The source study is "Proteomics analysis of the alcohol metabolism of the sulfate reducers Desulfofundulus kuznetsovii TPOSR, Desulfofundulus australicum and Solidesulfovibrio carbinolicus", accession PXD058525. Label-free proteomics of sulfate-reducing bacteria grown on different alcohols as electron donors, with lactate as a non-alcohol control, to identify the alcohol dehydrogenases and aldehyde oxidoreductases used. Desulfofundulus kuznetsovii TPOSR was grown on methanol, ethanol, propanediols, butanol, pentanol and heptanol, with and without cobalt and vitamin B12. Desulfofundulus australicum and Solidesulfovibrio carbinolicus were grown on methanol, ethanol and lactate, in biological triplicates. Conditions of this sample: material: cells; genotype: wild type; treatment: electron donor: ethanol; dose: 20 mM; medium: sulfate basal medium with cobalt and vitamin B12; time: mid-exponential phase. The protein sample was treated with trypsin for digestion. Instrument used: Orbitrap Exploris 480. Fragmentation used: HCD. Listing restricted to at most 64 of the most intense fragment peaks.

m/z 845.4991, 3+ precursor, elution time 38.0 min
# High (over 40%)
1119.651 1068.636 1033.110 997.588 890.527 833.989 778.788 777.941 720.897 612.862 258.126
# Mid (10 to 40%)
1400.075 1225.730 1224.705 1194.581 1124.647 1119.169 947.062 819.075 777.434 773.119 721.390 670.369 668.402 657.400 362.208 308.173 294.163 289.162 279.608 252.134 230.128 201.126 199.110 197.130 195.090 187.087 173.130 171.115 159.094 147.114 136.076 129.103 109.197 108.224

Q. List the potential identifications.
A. LSPTAATILLITDPNSRIPVVSQK
ID confidence: 99%
Could also be: -

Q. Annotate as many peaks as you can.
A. y1-H2O at 129.103, y1 at 147.114, int PT-CO at 171.115, a2 at 173.130, int PV at 197.130, int PT at 199.110, b2 at 201.126, y3 at 362.208, y11(2+) at 612.862, y6 at 657.400, y12(2+) at 670.369, y13(2+) at 720.897, y14(2+) at 777.434, y14(2+) M+1 at 777.941, y22(3+) at 778.788, y15(2+) at 833.989, y16(2+) at 890.527, y17(2+) at 947.062, y18(2+) at 997.588, y19(2+) at 1033.110, y20(2+) at 1068.636, y21(2+) at 1119.169, y11 at 1224.705